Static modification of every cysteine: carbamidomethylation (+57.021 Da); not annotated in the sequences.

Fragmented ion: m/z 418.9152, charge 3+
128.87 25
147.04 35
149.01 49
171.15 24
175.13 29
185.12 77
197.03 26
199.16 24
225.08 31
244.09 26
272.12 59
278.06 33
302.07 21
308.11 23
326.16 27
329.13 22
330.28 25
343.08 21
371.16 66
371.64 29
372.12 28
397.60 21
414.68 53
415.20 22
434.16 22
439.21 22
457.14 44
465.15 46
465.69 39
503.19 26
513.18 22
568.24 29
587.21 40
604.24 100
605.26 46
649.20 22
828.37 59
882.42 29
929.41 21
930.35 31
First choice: VILTSHFGRPK (confidence 99%)
Modified residues: none | Bond coverage: 7 of 10 | Taxon: Trichodesmium erythraeum | Neutral mass: 1253.724 Da
Ion assignments:
128.87 25 none
147.04 35 y1
149.01 49 none
171.15 24 none
175.13 29 none
185.12 77 a2
197.03 26 none
199.16 24 none
225.08 31 none
244.09 26 y2
272.12 59 none
278.06 33 none
302.07 21 none
308.11 23 b3-H2O
326.16 27 b3 or b6^2+
329.13 22 none
330.28 25 none
343.08 21 none
371.16 66 y6^2+
371.64 29 none
372.12 28 none
397.60 21 none
414.68 53 y7^2+
415.20 22 none
434.16 22 none
439.21 22 y4-H2O
457.14 44 y4
465.15 46 y8^2+
465.69 39 none
503.19 26 none
513.18 22 y9-NH3^2+ or y9-H2O^2+
568.24 29 none
587.21 40 none
604.24 100 y5
605.26 46 y5 isotope
649.20 22 none
828.37 59 y7
882.42 29 none
929.41 21 y8
930.35 31 none

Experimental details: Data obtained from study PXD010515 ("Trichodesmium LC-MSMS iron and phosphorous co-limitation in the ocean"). The sample was taken from Trichodesmium erythraeum IMS101. enzyme=trypsin. Measurements were performed with Orbitrap Fusion as the instrument. Fragments were measured at unit resolution, so match them within 0.5 m/z.